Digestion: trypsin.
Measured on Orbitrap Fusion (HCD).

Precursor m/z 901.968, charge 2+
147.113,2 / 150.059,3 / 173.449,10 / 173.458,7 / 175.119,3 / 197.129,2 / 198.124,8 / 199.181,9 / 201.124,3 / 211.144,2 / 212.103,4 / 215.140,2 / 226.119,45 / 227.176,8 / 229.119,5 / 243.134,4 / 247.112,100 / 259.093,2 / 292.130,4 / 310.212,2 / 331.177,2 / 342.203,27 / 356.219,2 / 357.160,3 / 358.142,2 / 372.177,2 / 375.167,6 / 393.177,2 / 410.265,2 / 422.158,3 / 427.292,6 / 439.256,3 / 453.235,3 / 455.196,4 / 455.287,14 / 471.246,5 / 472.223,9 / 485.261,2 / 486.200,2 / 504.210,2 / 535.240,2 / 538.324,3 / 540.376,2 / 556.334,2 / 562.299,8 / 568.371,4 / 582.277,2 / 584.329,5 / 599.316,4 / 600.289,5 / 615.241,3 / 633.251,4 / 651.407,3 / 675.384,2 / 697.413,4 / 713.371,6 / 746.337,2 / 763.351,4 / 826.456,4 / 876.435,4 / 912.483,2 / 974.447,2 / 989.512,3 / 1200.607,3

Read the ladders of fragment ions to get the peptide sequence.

At charge 2+, a precursor m/z of 901.968 gives a neutral mass of 1801.921 Da.

In the y series, reading runs from the C-terminus and begins at water plus a proton (19.018):
y1 150.059: +131.041 = M
y2 247.112: +97.053 = P
y3 375.167: +128.055 = Q
y4 472.223: +97.056 = P
Mass difference, last y ion to MH+: 1330.71 = residues not identified by this step

b series from the N-terminal end, starting value H+ (1.007):
b2 227.176: +226.169 = possibly L/I + L/I
b3 342.203: +115.027 = D
b4 455.287: +113.084 = L/I
b5 568.371: +113.084 = L/I
b6 697.413: +129.042 = E
b7 826.456: +129.043 = E
b8 989.512: +163.056 = Y

Given the precursor mass, the b ion at 989.512 and the y ion at 472.223 break bonds that are 342.20 apart: residues not identified by this step

From these steps alone: <gap 226.169>DLLEEY<gap 342.20>PQPM. Leu and Ile weigh the same, so both are written L.

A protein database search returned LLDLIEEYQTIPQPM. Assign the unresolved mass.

226.169: LL, 226.168 by calculation
342.20: QTI, 342.190 by calculation
Peptide mass: 1801.917 Da (calculated).

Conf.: 99%
Fragment assignments: 150.059 (y1); 197.129 (int. TI-H2O); 198.124 (int. PQ-CO); 199.181 (a2); 201.124 (int. LD-CO); 211.144 (int. IP); 215.140 (int. TI); 226.119 (int. PQ); 227.176 (b2); 229.119 (int. LD); 243.134 (int. IE); 247.112 (y2); 259.093 (int. EE); 292.130 (int. YQ); 342.203 (b3); 356.219 (int. LIE); 357.160 (y3-H2O); 358.142 (y3-NH3); 372.177 (int. IEE); 375.167 (y3); 393.177 (int. YQT); 422.158 (int. EEY); 427.292 (a4); 455.196 (y4-NH3); 455.287 (b4); 471.246 (int. DLIE); 472.223 (y4); 485.261 (int. LIEE); 535.240 (int. IEEY); 540.376 (a5); 568.371 (b5); 697.413 (b6); 826.456 (b7); 989.512 (b8); 1200.607 (b10-H2O)